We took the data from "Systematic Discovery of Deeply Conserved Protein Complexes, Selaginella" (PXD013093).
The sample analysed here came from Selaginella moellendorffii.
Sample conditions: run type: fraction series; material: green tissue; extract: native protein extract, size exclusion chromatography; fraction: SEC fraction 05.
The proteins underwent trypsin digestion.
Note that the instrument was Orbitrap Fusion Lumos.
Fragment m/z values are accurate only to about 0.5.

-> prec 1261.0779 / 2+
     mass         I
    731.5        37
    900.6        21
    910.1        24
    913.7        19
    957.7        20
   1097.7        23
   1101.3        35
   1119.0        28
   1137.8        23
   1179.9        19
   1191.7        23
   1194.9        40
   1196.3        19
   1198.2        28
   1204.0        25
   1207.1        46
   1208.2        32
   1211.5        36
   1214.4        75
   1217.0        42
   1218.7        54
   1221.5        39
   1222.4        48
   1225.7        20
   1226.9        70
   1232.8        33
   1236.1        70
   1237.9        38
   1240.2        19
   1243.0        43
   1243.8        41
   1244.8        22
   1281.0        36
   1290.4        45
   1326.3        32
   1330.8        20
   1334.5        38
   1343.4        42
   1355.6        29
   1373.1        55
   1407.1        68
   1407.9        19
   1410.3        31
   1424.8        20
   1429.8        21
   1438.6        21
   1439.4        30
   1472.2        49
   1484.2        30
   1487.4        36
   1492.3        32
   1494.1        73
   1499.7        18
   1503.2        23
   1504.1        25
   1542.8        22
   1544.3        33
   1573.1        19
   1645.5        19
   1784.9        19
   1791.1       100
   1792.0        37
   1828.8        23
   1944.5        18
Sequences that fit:
1. AEATAGDDM[Oxidation]RSSAVAARHTNSSSGR: 0.55
2. EEYVNPFTWM[Oxidation]TYGRPMWAAR: 0.05
3. none of these: 0.40
Labelled peaks for the leading candidate: y12 1243.0; y17 1791.1; b8 731.5; b12-NH3 1191.7; y24++ or y12-NH3 1225.7; y12 13C 1243.8; y17 13C 1792.0